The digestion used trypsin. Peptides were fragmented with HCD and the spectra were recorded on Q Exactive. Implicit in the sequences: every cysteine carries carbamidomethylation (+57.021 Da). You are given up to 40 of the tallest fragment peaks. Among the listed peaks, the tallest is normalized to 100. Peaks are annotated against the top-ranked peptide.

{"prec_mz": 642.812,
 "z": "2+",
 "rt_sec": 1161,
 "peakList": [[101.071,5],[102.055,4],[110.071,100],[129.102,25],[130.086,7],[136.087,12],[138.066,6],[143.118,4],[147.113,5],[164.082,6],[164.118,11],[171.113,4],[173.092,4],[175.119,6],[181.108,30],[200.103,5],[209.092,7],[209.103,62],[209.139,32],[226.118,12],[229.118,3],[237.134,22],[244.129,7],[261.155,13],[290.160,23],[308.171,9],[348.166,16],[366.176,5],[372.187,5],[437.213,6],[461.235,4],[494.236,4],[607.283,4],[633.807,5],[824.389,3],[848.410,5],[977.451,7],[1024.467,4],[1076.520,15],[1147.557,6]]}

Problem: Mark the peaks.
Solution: 147.113 y1 +K | 261.155 y2 +N | 461.235 y4 +AE | 848.410 y8 | 977.451 y9 +E | 1076.520 y10 +V | 1147.557 y11 +A | 209.103 b2 +HA | 308.171 b3 +V | 437.213 b4 +E | 824.389 b8 | 1024.467 b10 +AE | 129.102 y1-H2O | 130.086 y1-NH3 | 244.129 y2-NH3 | 372.187 y3-H2O | 290.160 b3-H2O | 607.283 b6-H2O | 181.108 a2 | 633.807 precursor-H2O²⁺ | 143.118 internal AV-CO | 171.113 internal AV | 173.092 internal TA | 200.103 internal AQ | 229.118 internal VE | 101.071 immonium Q | 102.055 immonium E | 110.071 immonium H

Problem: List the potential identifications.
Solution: {"HAVESTAQAENK": "secure, 99%"}

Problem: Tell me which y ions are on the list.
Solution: y1, y2, y4, y8, y9, y10 and y11.

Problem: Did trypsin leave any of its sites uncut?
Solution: Zero missed sites.

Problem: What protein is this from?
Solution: H(+)-transporting two-sector ATPase (bma-vha-13, A0A0J9XZN0), residues 551 to 562.

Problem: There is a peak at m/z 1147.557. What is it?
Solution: m/z 1147.557 is assigned as y11, that is, the last 11 residues (AVESTAQAENK), charge 1+.